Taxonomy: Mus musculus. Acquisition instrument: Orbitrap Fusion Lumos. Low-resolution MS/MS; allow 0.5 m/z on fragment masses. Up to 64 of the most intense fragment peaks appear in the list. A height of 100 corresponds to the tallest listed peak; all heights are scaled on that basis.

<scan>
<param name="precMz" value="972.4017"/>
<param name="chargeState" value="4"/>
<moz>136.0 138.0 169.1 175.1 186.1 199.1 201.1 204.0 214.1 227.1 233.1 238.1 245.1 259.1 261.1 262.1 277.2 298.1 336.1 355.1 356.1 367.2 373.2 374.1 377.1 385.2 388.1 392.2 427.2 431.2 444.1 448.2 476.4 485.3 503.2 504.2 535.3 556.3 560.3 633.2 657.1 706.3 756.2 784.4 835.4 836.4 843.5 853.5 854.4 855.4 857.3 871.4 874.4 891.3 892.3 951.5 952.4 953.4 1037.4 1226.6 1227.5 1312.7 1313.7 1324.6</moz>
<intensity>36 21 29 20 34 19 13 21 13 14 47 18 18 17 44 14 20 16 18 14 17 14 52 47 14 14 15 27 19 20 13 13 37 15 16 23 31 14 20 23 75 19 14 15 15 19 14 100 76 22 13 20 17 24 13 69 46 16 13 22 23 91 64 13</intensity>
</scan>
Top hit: no confident match
Precursor neutral mass: 3885.578 Da